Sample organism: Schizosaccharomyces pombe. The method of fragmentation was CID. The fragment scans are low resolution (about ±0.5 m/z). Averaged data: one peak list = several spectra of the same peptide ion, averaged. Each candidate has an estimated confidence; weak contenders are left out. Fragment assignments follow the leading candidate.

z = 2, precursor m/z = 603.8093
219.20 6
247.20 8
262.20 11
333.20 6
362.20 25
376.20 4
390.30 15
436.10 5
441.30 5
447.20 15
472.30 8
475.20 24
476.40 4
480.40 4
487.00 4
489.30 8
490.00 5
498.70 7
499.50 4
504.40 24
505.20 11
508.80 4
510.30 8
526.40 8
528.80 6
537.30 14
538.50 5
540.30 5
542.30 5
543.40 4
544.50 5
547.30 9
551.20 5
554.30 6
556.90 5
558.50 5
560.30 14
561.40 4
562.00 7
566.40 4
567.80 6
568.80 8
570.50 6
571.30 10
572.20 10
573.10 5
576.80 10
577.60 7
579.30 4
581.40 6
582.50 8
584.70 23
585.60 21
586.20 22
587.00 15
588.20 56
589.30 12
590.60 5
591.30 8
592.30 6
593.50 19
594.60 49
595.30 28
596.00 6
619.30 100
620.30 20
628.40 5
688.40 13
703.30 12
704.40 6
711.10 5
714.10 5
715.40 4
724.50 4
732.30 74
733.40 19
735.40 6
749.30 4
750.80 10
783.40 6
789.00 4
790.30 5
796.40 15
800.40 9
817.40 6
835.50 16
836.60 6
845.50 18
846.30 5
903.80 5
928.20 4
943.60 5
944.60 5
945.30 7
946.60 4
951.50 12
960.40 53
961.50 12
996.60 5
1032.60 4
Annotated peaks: y6 = 619.30; y7 = 732.30; b5 = 588.20; y9 = 960.40; precursor-H2O++ = 594.60; b3 = 362.20; y5 = 504.40; b4 = 475.20; y6 M+1 = 620.30; y7 M+1 = 733.40; y8 = 845.50; y4 = 390.30; a4 = 447.20; b6 = 703.30; y9 M+1 = 961.50; b5 M+1 = 589.30; y2 = 262.20; y5 M+1 = 505.20; b7-NH3 = 800.40; b2 = 247.20; a2 = 219.20; b6 M+1 = 704.40; b7 = 817.40; y3 = 333.20; b10 = 1032.60; b4 M+1 = 476.40; y7-NH3 = 715.40
Peptide call: VFDLIDNGASR
Estimated probability: 99%
Not ruled out: none in contention
PTMs: none
Theoretical neutral mass: 1205.6041 Da
Cleavages seen: 9 of 10
Source protein: Fe-S cluster assembly protein dre2 (dre2, O74821)
Residues: 23-33
Protein's organism: Schizosaccharomyces pombe
Residues the ladder does not order: V1-F2